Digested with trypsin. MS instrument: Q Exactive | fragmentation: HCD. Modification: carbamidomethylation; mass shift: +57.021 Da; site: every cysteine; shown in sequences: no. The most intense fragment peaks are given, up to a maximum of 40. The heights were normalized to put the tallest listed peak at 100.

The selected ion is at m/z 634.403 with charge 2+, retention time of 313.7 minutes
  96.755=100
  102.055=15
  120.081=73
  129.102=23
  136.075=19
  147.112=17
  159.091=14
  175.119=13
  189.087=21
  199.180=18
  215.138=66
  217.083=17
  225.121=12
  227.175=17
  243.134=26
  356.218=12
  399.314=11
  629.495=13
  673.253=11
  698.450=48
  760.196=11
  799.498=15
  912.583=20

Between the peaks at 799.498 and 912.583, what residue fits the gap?
With a residue mass of 113.084, leucine or isoleucine (L/I) matches the gap of 113.085.

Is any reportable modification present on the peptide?
No modifications to list.

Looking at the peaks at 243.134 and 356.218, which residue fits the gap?
The peaks are 113.084 apart, matching leucine or isoleucine (L/I) with residue mass 113.084.

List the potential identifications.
{"ELLLTPIIISR": "secure, 99%"}

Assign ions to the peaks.
175.119  y1
698.450  y6
799.498  y7
912.583  y8
243.134  b2
356.218  b3
225.121  b2-H2O
102.055  a1
215.138  a2

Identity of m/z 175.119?
The ion y1 gives the peak at m/z 175.119; it corresponds to the last residue (R), charge 1+.